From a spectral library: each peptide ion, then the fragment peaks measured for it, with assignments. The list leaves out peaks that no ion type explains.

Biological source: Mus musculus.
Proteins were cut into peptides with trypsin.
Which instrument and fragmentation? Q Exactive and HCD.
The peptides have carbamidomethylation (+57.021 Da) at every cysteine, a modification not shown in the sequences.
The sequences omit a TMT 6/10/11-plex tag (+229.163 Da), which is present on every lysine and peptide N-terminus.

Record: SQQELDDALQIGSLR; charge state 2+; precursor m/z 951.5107
101.071 7 immonium Q
112.087 3 immonium R-NH3
158.093 16 y_1-NH3
173.129 4 int(SL-CO)
175.119 51 y_1
201.124 4 int(SL)
230.170 100 intact tag
242.150 8 int(LQ)
271.176 8 y_2-NH3
288.203 8 y_2
289.207 28 a_1
302.098 4 int(DDA)
313.187 10 int(ALQ)
317.202 47 b_1
344.146 3 int(LDD)
375.236 10 y_3
414.245 3 y_4-H2O
415.230 8 y_4-NH3
417.266 12 a_2
427.251 3 b_2-H2O
432.257 19 y_4
445.261 45 b_2
528.315 7 y_5-NH3
545.326 12 a_3
573.319 33 b_3
656.374 4 y_6-NH3
673.400 12 y_6
674.364 14 a_4
685.340 3 b_4-NH3
702.362 52 b_4
786.483 8 y_7
787.448 4 a_5
815.448 11 b_5
839.514 3 y_8-H2O
857.520 97 y_8
912.459 3 b_6-H2O
930.473 37 b_6
942.508 10 parent-H2O++
943.001 22 parent-NH3++
972.548 43 y_9
1027.491 3 b_7-H2O
1028.480 3 b_7-NH3
1045.502 44 b_7
1087.574 14 y_10
1116.541 21 b_8
1200.656 9 y_11
1229.624 17 b_9
1329.698 12 y_12
1357.678 10 b_10
1440.728 6 y_13-NH3
Confidence: 0.99

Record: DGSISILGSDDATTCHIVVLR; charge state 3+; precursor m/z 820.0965
110.072 35 immonium H
112.087 2 immonium R-NH3
133.043 6 immonium C(cam)
145.061 9 int(GS)
158.093 7 y_1-NH3
159.077 5 int(DA-CO)
171.113 3 int(LG)
173.093 2 int(AT)
173.129 8 int(SI-CO)
175.119 53 y_1
183.113 2 int(SI-H2O)
185.056 2 int(SD-H2O)
185.165 6 int(IV-CO)
187.072 5 int(DA)
201.124 5 int(SI)
203.067 5 int(SD)
213.160 6 int(IV)
223.156 8 int(HI-CO)
230.170 33 intact tag
231.061 6 int(DD)
251.150 4 int(HI)
271.177 13 y_2-NH3
288.203 18 y_2
298.097 7 int(CH)
312.228 4 int(IVV)
318.094 6 int(SDD)
345.197 11 b_1
368.746 6 y_6++
373.171 5 int(LGSD)
375.115 8 int(GSDD)
387.272 19 y_3
399.146 7 int(TCH)
402.218 6 b_2
411.181 7 int(CHI)
440.250 2 y_7-NH3++
448.761 4 y_7++
449.287 4 int(HIVV)
461.256 7 a_3
471.241 9 b_3-H2O
486.341 38 y_4
489.251 50 b_3
574.342 19 a_4
584.323 7 b_4-H2O
599.425 30 y_5
602.335 40 b_4
661.373 14 a_5
671.357 68 b_5-H2O
689.367 100 b_5
736.483 25 y_6
774.456 14 a_6
784.442 29 b_6-H2O
802.451 42 b_6
896.512 20 y_7
915.536 23 b_7
930.436 2 b_16++
972.563 8 b_8
997.561 16 y_8
1098.609 8 y_9
1099.616 8 y_9 isotope
1169.645 8 y_10
1543.751 2 y_14
1544.756 5 b_14-H2O
Confidence: 0.99

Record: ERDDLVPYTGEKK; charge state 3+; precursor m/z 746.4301
230.170 100 intact tag
315.674 4 b_3++
331.218 3 a_1
359.212 4 b_1
367.271 10 y_2++
373.188 29 b_4++
376.276 20 y_1
429.729 8 b_5++
460.304 6 y_4++
479.266 6 b_6++
510.827 11 y_5++
515.315 5 b_2
527.792 4 b_7++
613.314 5 b_3-NH3
627.027 3 y_12+++
630.341 9 b_3
640.885 40 y_7++
690.422 3 y_8++
690.922 3 y_8++ isotope
728.340 11 b_4-NH3
733.534 4 y_2
740.424 6 parent-H2O+++
740.756 16 parent-NH3+++
841.426 8 b_5-NH3
858.451 8 b_5
919.598 7 y_4
929.533 9 a_6
940.498 10 b_6-NH3
957.521 15 b_6
1020.650 5 y_5
1280.762 9 y_7
Confidence: 0.99

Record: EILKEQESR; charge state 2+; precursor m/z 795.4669
112.087 6 immonium R-NH3
158.093 5 y_1-NH3
175.119 22 y_1
230.171 100 intact tag
244.140 2 y_2-H2O
245.125 2 y_2-NH3
262.151 55 y_2
331.218 19 a_1
359.213 37 b_1
444.302 5 a_2
471.824 2 b_4++
472.298 19 b_2
501.243 5 y_4-H2O
519.252 15 y_4
536.348 5 b_5++
585.383 8 b_3
616.364 7 y_8++
616.866 8 y_8++ isotope
648.294 6 y_5
664.896 9 b_7++
708.415 8 b_8++
786.461 5 parent-H2O++
786.953 17 parent-NH3++
914.640 2 a_4
942.642 9 b_4
1005.553 5 y_6
1071.683 5 b_5
1118.639 3 y_7
1199.734 2 b_6
1231.720 8 y_8
1328.787 8 b_7
Confidence: 0.99

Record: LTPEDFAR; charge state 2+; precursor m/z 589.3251
102.055 1 immonium E
112.087 8 immonium R-NH3
120.081 50 immonium F
157.109 4 y_1-H2O
158.093 23 y_1-NH3
171.113 1 int(TP-CO)
175.119 85 y_1
191.118 7 int(FA-CO)
199.108 4 int(TP)
219.113 8 int(FA)
227.103 7 int(PE)
229.130 12 y_2-NH3
230.170 100 intact tag
235.108 5 int(DF-CO)
246.156 6 y_2
263.103 4 int(DF)
315.260 29 a_1
324.119 1 int(PED-H2O)
342.130 21 int(PED)
343.255 56 b_1
376.198 9 y_3-NH3
393.225 94 y_3
416.307 8 a_2
426.291 4 b_2-H2O
443.179 3 int(TPED)
444.303 50 b_2
489.198 3 int(PEDF)
491.225 3 y_4-NH3
508.252 15 y_4
560.234 4 int(PEDFA)
580.321 1 parent-H2O++
642.402 5 a_4
670.398 11 b_4
717.321 5 y_6-NH3
734.348 17 y_6
767.414 3 b_5-H2O
785.425 53 b_5
835.394 7 y_7
932.497 8 b_6
Confidence: 0.99